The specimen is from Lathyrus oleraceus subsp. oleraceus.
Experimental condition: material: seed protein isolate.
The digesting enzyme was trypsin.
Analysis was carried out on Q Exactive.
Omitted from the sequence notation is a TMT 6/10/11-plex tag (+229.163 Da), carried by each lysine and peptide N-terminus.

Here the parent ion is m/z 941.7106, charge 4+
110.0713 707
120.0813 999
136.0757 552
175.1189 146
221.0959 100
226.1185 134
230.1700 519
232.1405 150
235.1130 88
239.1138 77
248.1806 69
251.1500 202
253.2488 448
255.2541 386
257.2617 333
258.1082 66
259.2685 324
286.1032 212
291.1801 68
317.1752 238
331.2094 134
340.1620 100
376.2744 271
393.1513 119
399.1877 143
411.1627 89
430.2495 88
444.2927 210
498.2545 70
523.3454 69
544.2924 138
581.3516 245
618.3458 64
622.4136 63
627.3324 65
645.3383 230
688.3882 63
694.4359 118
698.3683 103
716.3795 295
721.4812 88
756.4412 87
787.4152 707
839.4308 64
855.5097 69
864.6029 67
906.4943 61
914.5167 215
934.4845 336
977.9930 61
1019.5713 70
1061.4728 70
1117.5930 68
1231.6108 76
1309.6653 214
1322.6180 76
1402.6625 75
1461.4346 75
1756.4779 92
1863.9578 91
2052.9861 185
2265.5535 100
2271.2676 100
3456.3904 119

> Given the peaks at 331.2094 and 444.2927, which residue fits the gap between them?
Observed difference: 113.0833. Matching residue: leucine or isoleucine (L/I). Residue mass: 113.0841.

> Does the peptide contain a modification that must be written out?
No, there is none to report.

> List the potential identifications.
{"EANTAAFLFDWFHTGDIGYFDSDGYLHLVGR": "almost certain"}

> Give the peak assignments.
110.0713  imm. H
120.0813  imm. F
136.0757  imm. Y
175.1189  y1
230.1700  whole tag
232.1405  y2
239.1138  HT internal
251.1500  LH internal
291.1801  y5++
331.2094  y3
411.1627  HTGD internal
430.2495  b2
444.2927  y4
544.2924  b3
581.3516  y5
627.3324  b4-H2O
645.3383  b4
688.3882  a5
694.4359  y6
698.3683  b5-H2O
716.3795  b5
787.4152  b6
906.4943  a7
914.5167  y8
934.4845  b7
1231.6108  y11
1309.6653  b10

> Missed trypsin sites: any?
It has none.